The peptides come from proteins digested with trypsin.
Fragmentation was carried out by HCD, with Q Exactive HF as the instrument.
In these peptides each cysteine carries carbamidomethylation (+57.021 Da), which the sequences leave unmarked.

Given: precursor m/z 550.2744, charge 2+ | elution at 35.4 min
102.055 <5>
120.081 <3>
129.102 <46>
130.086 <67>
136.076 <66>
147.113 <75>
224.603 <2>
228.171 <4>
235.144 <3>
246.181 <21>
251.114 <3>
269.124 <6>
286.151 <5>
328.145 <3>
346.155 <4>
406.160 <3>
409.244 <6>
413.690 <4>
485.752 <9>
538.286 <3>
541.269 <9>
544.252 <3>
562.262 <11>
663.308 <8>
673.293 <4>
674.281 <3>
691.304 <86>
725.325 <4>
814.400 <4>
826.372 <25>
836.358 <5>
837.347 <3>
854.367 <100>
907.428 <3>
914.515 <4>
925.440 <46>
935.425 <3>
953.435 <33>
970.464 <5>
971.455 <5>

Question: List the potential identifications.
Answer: ERFEEYVK
Assignment confidence: 0.99
Other contenders: none

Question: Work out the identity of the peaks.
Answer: 147.113: y1; 246.181: y2; 409.244: y3; 538.286: y4; 814.400: y6; 485.752: y7++; 286.151: b2; 562.262: b4; 691.304: b5; 346.155: b5++; 854.367: b6; 953.435: b7; 129.102: y1-H2O; 130.086: y1-NH3; 228.171: y2-H2O; 269.124: b2-NH3; 544.252: b4-H2O; 673.293: b5-H2O; 674.281: b5-NH3; 836.358: b6-H2O; 837.347: b6-NH3; 935.425: b7-H2O; 102.055: a1; 663.308: a5; 826.372: a6; 925.440: a7; 541.269: precursor-H2O++; 406.160: FEE internal; 120.081: Imm-F; 136.076: Imm-Y

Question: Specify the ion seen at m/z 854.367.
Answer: Peak m/z 854.367 -> b6: the first 6 residues (ERFEEY), charge 1+.

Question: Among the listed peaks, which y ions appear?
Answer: y1, y2, y3, y4, y6 and y7.

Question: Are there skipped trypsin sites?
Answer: The missed-cleavage count is 1, with no cut after R2.